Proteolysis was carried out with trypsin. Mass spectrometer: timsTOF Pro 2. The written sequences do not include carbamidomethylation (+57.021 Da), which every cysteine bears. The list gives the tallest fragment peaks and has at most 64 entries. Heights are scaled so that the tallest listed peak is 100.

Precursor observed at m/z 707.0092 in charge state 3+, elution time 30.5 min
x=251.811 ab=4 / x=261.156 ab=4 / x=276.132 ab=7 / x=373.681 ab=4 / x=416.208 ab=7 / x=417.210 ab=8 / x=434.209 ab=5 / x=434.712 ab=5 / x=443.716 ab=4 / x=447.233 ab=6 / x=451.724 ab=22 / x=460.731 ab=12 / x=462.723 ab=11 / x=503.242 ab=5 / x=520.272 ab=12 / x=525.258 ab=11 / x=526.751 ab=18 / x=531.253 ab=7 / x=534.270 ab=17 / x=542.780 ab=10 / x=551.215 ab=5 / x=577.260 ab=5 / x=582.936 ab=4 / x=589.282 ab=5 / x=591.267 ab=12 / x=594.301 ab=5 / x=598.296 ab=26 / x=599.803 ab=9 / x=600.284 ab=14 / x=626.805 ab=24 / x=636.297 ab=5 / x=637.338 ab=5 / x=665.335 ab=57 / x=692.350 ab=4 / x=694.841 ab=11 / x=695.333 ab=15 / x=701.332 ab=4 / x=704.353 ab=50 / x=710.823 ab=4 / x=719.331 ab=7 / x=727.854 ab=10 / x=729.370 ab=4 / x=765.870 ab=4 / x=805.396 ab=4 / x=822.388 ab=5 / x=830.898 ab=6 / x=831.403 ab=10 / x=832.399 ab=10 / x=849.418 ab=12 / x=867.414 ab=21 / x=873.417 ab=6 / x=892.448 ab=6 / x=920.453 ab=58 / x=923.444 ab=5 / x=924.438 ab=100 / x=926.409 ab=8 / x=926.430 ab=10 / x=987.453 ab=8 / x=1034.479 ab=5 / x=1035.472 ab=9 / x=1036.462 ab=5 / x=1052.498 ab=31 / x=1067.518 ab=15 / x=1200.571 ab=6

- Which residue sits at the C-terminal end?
  K, lysine.

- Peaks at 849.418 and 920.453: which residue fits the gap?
  The interval measures 71.035 and matches alanine (A), residue mass 71.037.

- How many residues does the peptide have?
  A total of 20 residues.

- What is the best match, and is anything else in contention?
  ALHGTNAPSAFQGYLDQSNK (high)

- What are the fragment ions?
  y(2) 261.156
int. FQ 276.132
b(9)-H2O++ 416.208
y(7)++ 434.209
y(7)++ iso1 434.712
b(10)-H2O++ 451.724
b(10)++ 460.731
y(8)++ 462.723
b(11)-H2O++ 525.258
y(9)++ 526.751
int. PSAFQ 531.253
b(11)++ 534.270
b(12)-H2O++ 589.282
y(5) 591.267
b(6) 594.301
b(12)++ 598.296
y(10)++ 600.284
b(13)++ 626.805
a(7) 637.338
b(7) 665.335
prec-NH3+++ 701.332
y(6) 704.353
y(13)-NH3++ 719.331
y(13)++ 727.854
b(16)++ 822.388
b(9)-H2O 831.403
b(9)-NH3 832.399
b(9) 849.418
y(7) 867.414
b(10) 920.453
y(8) 924.438
y(9)-H2O 1034.479
y(9)-NH3 1035.472
y(9) 1052.498
b(11) 1067.518

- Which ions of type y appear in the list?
  y2, y5, y6, y7, y8, y9, y10 and y13.

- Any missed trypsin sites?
  None present.

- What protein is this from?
  Major capsid protein (14, Q9B0A7), residues 129 to 148.